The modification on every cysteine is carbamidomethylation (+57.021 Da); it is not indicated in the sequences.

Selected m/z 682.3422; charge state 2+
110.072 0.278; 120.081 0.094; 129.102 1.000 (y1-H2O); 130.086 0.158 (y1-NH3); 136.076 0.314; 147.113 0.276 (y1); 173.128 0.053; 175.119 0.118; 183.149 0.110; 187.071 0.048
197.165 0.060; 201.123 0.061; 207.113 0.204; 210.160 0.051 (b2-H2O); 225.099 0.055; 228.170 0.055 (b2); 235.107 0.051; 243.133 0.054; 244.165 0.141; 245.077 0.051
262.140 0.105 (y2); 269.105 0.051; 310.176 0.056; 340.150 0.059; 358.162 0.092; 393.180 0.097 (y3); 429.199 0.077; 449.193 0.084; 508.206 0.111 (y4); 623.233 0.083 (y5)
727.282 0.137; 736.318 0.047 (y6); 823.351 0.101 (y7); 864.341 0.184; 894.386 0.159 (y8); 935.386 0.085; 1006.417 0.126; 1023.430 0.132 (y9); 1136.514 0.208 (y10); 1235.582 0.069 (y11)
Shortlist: {"KVIEASLDDMDK": "99%"}
Modified residues: none; Formula: C57H98N14O22S; Theoretical neutral mass: 1362.6701 Da; Precursor mass error: -0.2 ppm; Intensity explained: 50%; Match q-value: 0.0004; From protein: MICOS complex subunit MIC60 (LOC118270324, A0A9R0D698); Protein's organism: Spodoptera frugiperda; Observed mass: 1362.670 Da

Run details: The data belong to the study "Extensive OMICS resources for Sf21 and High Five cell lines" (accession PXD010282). The study covers Spodoptera frugiperda and Trichoplusia ni. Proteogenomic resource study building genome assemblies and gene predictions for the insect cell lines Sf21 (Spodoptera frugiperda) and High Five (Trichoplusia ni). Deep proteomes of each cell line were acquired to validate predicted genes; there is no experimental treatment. Recorded for this sample: strain: Sf21; material: cells; extract: tryptic peptides, high pH reversed-phase prefractionated; method: MaxQuant Andromeda peak list, HCD FTMS. The peptides result from digestion with trypsin. The peak lists were processed by MaxQuant, which moves fragments of known charge to their 1+ m/z.